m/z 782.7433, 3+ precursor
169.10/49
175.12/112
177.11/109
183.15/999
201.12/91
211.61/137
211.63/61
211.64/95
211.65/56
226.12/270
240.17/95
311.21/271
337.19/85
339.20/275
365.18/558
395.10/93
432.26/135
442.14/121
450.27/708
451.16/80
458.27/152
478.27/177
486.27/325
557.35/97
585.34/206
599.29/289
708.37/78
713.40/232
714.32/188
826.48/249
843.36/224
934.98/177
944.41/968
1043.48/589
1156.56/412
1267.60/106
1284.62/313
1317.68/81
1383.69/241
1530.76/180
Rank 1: LN(-nh3)GPIPAGLFVQLVTEDNYFR
How sure: 0.70
Close rivals: none of these (prob. 0.30)
Observed mass: 2345.208 Da
Interpreted peaks: y7 (944.41) | a5 (450.27) | y8 (1043.48) | b4 (365.18) | y9 (1156.56) | PAGLF internal (486.27) | y10 (1284.62) | y4 (599.29) | IPAG internal (339.20) | PAG internal (226.12) | y11 (1383.69) | y6 (843.36) | PAGLFV internal (585.34) | y5 (714.32) | y12 (1530.76) | y16++ (934.98) | b5 (478.27) | y1 (175.12) | y10-NH3 (1267.60) | VT internal (201.12) | a4 (337.19) | PA internal (169.10)

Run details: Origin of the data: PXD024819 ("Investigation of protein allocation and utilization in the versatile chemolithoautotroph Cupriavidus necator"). The sample comes from Cupriavidus necator H16. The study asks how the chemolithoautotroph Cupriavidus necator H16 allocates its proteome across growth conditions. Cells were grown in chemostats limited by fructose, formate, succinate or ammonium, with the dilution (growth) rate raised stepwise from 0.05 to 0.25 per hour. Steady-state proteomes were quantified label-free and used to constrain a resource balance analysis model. Sample details: strain: H16 (DSM 428); genome: GCA_000009285.2; material: whole cells; setting: chemostat steady state; medium: minimal medium, ammonium limitation (fructose carbon source); dilution rate: 0.25 per hour. Digest: trypsin. Run on Q Exactive HF, fragmented with HCD.